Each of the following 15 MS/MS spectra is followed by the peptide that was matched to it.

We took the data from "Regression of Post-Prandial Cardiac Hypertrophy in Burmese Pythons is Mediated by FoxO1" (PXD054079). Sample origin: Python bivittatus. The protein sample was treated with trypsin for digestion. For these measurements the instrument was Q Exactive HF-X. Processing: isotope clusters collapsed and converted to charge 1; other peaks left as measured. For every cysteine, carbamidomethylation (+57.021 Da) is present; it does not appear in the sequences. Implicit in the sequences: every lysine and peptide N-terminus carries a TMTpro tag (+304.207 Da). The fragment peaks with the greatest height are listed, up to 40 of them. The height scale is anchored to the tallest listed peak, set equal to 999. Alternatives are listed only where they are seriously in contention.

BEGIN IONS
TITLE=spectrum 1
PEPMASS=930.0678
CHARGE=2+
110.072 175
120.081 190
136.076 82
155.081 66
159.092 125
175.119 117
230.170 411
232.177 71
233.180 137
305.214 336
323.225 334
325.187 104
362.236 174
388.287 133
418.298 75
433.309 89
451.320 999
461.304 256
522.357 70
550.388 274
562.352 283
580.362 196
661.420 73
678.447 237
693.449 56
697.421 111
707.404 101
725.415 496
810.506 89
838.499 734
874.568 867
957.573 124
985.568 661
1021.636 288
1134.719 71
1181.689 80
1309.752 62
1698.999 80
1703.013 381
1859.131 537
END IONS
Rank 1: GVTYLFPVQVK [99%]
Elemental formula: C77[13C]14H145N15[15N]4O21 | Calculated monoisotopic mass: 1858.1214 Da | Matched intensity: 75% | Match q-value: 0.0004 | Species: Python bivittatus | Order not fixed by the main ion series: P7-V8
Ions assigned:
imm. F 120.08
imm. Y 136.08
whole tag 305.21
int. PVQ 325.19
b1 362.24
a2 433.31
y1 451.32
b2 461.30
y2 550.39
b3 562.35
y3-NH3 661.42
y3 678.45
a4 697.42
b4-H2O 707.40
b4 725.42
a5 810.51
b5 838.50
y5 874.57
a6 957.57
b6 985.57
y6 1021.64
y7 1134.72
b8 1181.69
b9 1309.75
precursor 1859.13

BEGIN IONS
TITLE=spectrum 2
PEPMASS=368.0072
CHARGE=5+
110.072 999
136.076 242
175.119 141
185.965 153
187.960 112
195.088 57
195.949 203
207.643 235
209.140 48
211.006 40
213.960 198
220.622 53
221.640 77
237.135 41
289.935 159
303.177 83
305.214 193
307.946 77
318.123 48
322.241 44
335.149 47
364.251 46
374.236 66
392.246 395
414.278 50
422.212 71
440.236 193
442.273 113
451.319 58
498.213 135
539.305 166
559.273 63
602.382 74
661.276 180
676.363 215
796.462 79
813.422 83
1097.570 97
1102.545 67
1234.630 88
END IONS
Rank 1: SPLHGVQHHVHQR [99%]
Elemental formula: C74[13C]7H127N27[15N]2O20 | Calculated monoisotopic mass: 1834.9988 Da | Matched intensity: 57% | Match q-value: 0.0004 | Species: Python bivittatus | Order not fixed by the main ion series: P2-L3, V6-Q7
Ions assigned:
imm. H 110.07
y1 175.12
int. HG 195.09
int. HV-CO 209.14
y3^2 220.62
int. HV 237.14
y2 303.18
whole tag 305.21
a1 364.25
b1 392.25
int. HGVQ 422.21
y3 440.24
y4 539.31
b3 602.38
y5 676.36
b5 796.46
y6 813.42
y9 1097.57
y10 1234.63

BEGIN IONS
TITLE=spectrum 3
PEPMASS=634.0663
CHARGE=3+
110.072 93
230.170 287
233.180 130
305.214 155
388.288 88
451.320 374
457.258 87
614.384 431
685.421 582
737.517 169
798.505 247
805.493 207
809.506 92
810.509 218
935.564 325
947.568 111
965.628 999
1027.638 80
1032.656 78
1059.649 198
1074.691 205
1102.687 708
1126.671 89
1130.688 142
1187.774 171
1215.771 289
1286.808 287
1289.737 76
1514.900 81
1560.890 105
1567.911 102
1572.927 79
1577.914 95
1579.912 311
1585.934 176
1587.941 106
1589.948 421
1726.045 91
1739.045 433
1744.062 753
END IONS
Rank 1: KLDHLAYK [99%]
Elemental formula: C70[13C]21H149N15[15N]6O21 | Calculated monoisotopic mass: 1899.1764 Da | Matched intensity: 52% | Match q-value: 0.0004 | Species: Python bivittatus | Order not fixed by the main ion series: L2-D3
Ions assigned:
imm. H 110.07
whole tag 305.21
y1 451.32
y2 614.38
y3 685.42
b1 737.52
y4 798.51
y5 935.56
b3 965.63
a4 1074.69
b4 1102.69
a5 1187.77
b5 1215.77
b6 1286.81

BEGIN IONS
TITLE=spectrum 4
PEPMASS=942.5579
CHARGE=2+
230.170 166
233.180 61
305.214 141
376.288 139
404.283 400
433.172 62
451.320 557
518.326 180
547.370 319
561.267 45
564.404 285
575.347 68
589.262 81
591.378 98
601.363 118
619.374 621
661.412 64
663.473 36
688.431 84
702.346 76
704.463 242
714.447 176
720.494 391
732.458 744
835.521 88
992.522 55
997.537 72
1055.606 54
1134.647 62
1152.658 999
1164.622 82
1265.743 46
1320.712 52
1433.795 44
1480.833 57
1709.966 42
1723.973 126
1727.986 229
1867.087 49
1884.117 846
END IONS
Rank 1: VNTIPGYDGVIK [99%]
Elemental formula: C74[13C]14H144N16[15N]4O24 | Calculated monoisotopic mass: 1883.1013 Da | Matched intensity: 82% | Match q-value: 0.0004 | Species: Python bivittatus | Order not fixed by the main ion series: G6-Y7
Ions assigned:
whole tag 305.21
a1 376.29
b1 404.28
int. PGYD 433.17
y1 451.32
b2 518.33
y2 564.40
int. PGYDGV 589.26
a3 591.38
b3-H2O 601.36
b3 619.37
y3 663.47
a4 704.46
b4-H2O 714.45
y4 720.49
b4 732.46
y5 835.52
y7 1055.61
y8-H2O 1134.65
y8 1152.66
b8 1164.62
y9 1265.74
b10 1320.71
b11 1433.80
y11 1480.83
precursor 1884.12

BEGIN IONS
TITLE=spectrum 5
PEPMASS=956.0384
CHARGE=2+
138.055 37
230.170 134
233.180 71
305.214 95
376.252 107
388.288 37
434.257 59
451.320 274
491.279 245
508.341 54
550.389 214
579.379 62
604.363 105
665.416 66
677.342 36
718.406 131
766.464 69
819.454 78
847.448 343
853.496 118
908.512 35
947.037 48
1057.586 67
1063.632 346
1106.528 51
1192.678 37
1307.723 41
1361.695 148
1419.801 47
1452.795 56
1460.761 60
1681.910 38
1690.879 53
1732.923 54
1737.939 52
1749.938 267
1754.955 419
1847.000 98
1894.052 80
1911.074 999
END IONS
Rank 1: EAGDVNTDLIAGK [90%]
Elemental formula: C70[13C]14H141N17[15N]4O28 | Calculated monoisotopic mass: 1910.0606 Da | Matched intensity: 33% | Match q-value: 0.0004 | Species: Python bivittatus | Order not fixed by the main ion series: A2-D4, V5-D8
Ions assigned:
whole tag 305.21
b1 434.26
y1 451.32
y2 508.34
y3 579.38
b4 677.34
precursor-H2O^2 947.04
b8 1106.53
b12 1460.76
precursor 1911.07
Probable co-eluting peptide: ADLNEPLSTDVK/2 at m/z 955.54, with b2 491.28, y2 550.39, b3 604.36, y3 665.42, b4 718.41, y4 766.46, b5 847.45, y5 853.50, b7 1057.59, y7 1063.63, y8 1192.68, y10 1419.80

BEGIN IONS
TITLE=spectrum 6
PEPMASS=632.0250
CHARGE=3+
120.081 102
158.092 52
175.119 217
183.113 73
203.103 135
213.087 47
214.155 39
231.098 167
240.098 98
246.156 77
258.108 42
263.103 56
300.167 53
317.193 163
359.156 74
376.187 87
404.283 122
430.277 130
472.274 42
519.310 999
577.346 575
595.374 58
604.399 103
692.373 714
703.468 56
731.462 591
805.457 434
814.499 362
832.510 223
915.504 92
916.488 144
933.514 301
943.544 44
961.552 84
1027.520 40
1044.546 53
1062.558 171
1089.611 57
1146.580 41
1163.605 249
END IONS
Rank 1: VDIVTEQIDFLAAR [99%]
Elemental formula: C79[13C]7H141N19[15N]2O26 | Calculated monoisotopic mass: 1893.0532 Da | Matched intensity: 96% | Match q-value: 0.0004 | Species: Python bivittatus | Order not fixed by the main ion series: I3-V4
Ions assigned:
imm. F 120.08
y1-NH3 158.09
y1 175.12
int. TE-CO 203.10
int. TE-H2O 213.09
int. TE 231.10
int. EQ-H2O 240.10
y2 246.16
int. EQ 258.11
int. DF 263.10
y3-NH3 300.17
y3 317.19
int. TEQ 359.16
int. IDF 376.19
b1 404.28
y4 430.28
b2 519.31
y5 577.35
a3 604.40
y6 692.37
a4 703.47
b4 731.46
y7 805.46
b5-H2O 814.50
b5 832.51
y8-H2O 915.50
y8-NH3 916.49
y8 933.51
b6-H2O 943.54
b6 961.55
y9-H2O 1044.55
y9 1062.56
b7 1089.61
y10-NH3 1146.58
y10 1163.61

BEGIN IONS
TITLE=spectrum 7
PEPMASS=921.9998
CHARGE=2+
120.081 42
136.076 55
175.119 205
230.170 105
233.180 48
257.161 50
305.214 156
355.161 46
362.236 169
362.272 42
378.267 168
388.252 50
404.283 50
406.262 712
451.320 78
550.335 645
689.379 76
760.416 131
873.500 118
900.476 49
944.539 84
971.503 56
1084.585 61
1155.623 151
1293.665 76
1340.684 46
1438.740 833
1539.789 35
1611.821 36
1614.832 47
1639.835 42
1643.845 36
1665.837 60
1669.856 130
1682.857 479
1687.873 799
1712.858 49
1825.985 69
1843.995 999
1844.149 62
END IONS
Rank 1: TPGEALASFDYIVR [99%]
Elemental formula: C78[13C]7H132N18[15N]2O25 | Calculated monoisotopic mass: 1841.9848 Da | Matched intensity: 37% | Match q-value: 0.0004 | Species: Python bivittatus | Order not fixed by the main ion series: G3-E4, S8-D10, Y11-V13
Ions assigned:
imm. F 120.08
imm. Y 136.08
y1 175.12
y2-NH3 257.16
whole tag 305.21
int. PGEA 355.16
a1 378.27
b1 406.26
y4 550.34
b4 689.38
b5 760.42
b6 873.50
b7 944.54
b10 1293.67
y12 1340.68

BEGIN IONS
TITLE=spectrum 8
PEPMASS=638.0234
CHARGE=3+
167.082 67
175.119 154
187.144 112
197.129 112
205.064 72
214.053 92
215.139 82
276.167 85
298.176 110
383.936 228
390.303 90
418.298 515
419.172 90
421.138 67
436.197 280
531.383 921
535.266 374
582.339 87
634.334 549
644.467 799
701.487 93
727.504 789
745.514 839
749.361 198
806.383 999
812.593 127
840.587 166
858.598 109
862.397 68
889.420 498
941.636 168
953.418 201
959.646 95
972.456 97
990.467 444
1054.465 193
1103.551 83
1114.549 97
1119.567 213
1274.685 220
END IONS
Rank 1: LILTLTM[Oxidation]GDVVCTR [99%]
Elemental formula: C76[13C]7H147N19[15N]2O25S2 | Calculated monoisotopic mass: 1911.0494 Da | Matched intensity: 86% | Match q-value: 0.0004 | Species: Python bivittatus | Order not fixed by the main ion series: none
Ions assigned:
y1 175.12
int. LT-CO 187.14
int. LT-H2O 197.13
int. M[Oxidation]G 205.06
int. LT 215.14
y2 276.17
a1 390.30
b1 418.30
y3-NH3 419.17
int. TM[Oxidation]GD 421.14
y3 436.20
b2 531.38
y4 535.27
y5 634.33
b3 644.47
b4-H2O 727.50
b4 745.51
y6 749.36
y7 806.38
b5-H2O 840.59
b5 858.60
y8-CH4SO 889.42
b6-H2O 941.64
y8 953.42
b6 959.65
y9-CH4SO 990.47
y9 1054.47
y10-CH4SO 1103.55

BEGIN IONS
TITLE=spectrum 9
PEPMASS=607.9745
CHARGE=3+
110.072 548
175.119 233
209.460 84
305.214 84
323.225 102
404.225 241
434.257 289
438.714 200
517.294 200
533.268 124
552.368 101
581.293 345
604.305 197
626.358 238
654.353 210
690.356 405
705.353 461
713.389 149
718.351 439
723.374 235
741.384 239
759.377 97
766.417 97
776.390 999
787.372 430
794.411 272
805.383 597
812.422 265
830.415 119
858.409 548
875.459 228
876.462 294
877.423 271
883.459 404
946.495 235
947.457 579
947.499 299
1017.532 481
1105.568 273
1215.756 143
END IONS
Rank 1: EM[Oxidation]HSAAVATAEAASR [99%]
Elemental formula: C68[13C]7H125N21[15N]2O27S | Calculated monoisotopic mass: 1820.9012 Da | Matched intensity: 76% | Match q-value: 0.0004 | Species: Python bivittatus | Order not fixed by the main ion series: A12-S14
Ions assigned:
imm. H 110.07
y1 175.12
whole tag 305.21
y4 404.23
b1 434.26
b5^2 438.71
b2-CH4SO 517.29
y5 533.27
b2 581.29
y6 604.31
b3-CH4SO 654.35
a3 690.36
y7 705.35
b3 718.35
b4-CH4SO 741.38
y8 776.39
b4-H2O 787.37
b4 805.38
b5-CH4SO 812.42
b5-H2O 858.41
y9 875.46
b6-CH4SO 883.46
y10 946.50
b6 947.46
y11 1017.53

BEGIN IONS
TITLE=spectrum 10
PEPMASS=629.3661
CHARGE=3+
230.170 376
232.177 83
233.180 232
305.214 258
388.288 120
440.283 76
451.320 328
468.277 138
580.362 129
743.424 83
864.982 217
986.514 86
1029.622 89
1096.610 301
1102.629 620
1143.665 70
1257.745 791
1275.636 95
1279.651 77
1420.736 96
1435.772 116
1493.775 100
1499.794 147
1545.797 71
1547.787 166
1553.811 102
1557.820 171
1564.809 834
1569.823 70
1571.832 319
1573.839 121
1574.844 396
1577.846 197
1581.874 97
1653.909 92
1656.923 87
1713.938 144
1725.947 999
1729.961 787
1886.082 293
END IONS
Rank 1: YKENYEK [90%]
Elemental formula: C68[13C]21H139N13[15N]6O24 | Calculated monoisotopic mass: 1885.0767 Da | Matched intensity: 17% | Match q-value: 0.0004 | Species: Python bivittatus | Order not fixed by the main ion series: none
Ions assigned:
whole tag 305.21
a1 440.28
y1 451.32
b1 468.28
y2 580.36
y3 743.42
y5 986.51
b3 1029.62
b4 1143.67
b6 1435.77
precursor 1886.08

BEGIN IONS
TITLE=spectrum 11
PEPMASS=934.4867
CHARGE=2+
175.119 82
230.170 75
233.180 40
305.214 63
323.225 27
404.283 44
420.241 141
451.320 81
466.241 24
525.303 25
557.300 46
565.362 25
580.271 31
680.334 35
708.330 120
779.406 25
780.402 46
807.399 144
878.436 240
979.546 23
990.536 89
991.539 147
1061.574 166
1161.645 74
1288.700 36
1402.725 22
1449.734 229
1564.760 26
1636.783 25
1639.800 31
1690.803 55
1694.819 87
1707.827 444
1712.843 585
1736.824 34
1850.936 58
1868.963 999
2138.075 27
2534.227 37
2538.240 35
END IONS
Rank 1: DCQVAPLTNVYQR [99%]
Elemental formula: C74[13C]7H131N21[15N]2O25S | Calculated monoisotopic mass: 1866.9583 Da | Matched intensity: 28% | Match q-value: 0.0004 | Species: Python bivittatus | Order not fixed by the main ion series: P6-L7, T8-V10, Y11-Q12
Ions assigned:
y1 175.12
whole tag 305.21
b1 420.24
y3 466.24
int. PLTNV 525.30
b2 580.27
a3 680.33
b3 708.33
a4 779.41
y6 780.40
b4 807.40
b5 878.44
y8 990.54
y9 1061.57
y11 1288.70
b10 1402.73

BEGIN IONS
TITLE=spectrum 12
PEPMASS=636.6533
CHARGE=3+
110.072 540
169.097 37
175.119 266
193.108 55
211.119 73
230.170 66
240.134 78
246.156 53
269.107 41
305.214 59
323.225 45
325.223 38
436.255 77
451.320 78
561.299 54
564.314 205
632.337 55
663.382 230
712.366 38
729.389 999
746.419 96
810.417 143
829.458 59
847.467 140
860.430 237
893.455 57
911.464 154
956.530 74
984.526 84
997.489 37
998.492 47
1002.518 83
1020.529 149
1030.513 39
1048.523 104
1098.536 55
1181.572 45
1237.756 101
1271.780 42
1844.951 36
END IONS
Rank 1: MQVM[Oxidation]THMPAAISDR [99%]
Elemental formula: C73[13C]7H135N21[15N]2O24S3 | Calculated monoisotopic mass: 1906.9388 Da | Matched intensity: 83% | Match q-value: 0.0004 | Species: Python bivittatus | Order not fixed by the main ion series: A10-D13
Ions assigned:
imm. H 110.07
int. PA 169.10
y1 175.12
int. PAA 240.13
int. HM 269.11
whole tag 305.21
b1 436.26
y5 561.30
b2 564.31
y6 632.34
b3 663.38
y7-NH3 712.37
y7 729.39
b4-CH4SO 746.42
b4 810.42
b5-CH4SO 847.47
y8 860.43
b5-H2O 893.46
b5 911.46
b6-CH4SO 984.53
y9 997.49
a6 1020.53
b6-H2O 1030.51
b6 1048.52
y10 1098.54
y11-CH4SO 1181.57

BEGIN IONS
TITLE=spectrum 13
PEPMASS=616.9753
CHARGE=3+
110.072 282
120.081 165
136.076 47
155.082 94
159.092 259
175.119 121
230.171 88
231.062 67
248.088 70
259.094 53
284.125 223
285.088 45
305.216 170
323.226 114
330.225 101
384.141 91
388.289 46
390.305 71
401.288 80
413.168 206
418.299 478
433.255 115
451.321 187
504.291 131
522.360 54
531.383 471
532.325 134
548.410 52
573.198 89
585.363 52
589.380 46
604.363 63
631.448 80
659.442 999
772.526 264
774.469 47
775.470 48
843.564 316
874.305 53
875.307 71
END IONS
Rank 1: ILQLAPGEECWDN [99%]
Elemental formula: C75[13C]7H126N18[15N]2O26S | Calculated monoisotopic mass: 1847.9048 Da | Matched intensity: 64% | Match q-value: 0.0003 | Species: Python bivittatus | Order not fixed by the main ion series: P6-W11, D12-N13
Ions assigned:
int. PG 155.08
imm. W 159.09
y2-NH3 231.06
y2 248.09
int. EE 259.09
int. PGE 284.13
whole tag 305.22
a1 390.31
int. PGEE 413.17
b1 418.30
b2 531.38
int. PGEEC 573.20
a3 631.45
b3 659.44
b4 772.53
b5 843.56

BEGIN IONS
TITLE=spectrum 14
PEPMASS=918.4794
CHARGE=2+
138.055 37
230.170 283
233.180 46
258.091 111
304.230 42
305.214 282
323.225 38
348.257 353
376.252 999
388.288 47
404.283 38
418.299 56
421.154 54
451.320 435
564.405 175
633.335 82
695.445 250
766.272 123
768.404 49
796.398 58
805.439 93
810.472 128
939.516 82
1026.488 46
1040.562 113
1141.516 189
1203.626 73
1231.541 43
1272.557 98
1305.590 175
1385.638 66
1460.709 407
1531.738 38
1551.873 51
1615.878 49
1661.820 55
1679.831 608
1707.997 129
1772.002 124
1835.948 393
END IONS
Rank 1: APCYTEDMLK [99%]
Elemental formula: C68[13C]14H132N14[15N]4O24S2 | Calculated monoisotopic mass: 1834.9454 Da | Matched intensity: 70% | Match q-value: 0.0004 | Species: Python bivittatus | Order not fixed by the main ion series: P2-C3
Ions assigned:
int. PC 258.09
whole tag 305.21
a1 348.26
b1 376.25
int. PCY 421.15
y1 451.32
y2 564.41
b3 633.34
y3 695.45
int. PCYTED 766.27
a4 768.40
b4 796.40
y4 810.47
y5 939.52
b6 1026.49
y6 1040.56
b7 1141.52
y7 1203.63
b8 1272.56
b9 1385.64
y9 1460.71
precursor 1835.95

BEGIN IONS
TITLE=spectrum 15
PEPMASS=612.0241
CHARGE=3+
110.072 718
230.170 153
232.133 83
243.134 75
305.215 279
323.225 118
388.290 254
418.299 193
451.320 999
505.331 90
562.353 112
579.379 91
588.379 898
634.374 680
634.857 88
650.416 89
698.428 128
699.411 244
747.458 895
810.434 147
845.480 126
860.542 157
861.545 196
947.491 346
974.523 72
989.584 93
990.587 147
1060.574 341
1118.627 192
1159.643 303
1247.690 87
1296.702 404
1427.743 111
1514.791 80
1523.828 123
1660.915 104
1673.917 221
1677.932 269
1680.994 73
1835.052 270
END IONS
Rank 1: LSELLEEQHK [99%]
Elemental formula: C69[13C]14H138N16[15N]4O25 | Calculated monoisotopic mass: 1833.0493 Da | Matched intensity: 58% | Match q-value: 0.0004 | Species: Python bivittatus | Order not fixed by the main ion series: none
Ions assigned:
imm. H 110.07
int. EL 243.13
whole tag 305.22
b1 418.30
y1 451.32
b2 505.33
y2 588.38
b3 634.37
y3-H2O 698.43
y3-NH3 699.41
b4 747.46
y4 845.48
b5 860.54
y5 974.52
b6 989.58
b7 1118.63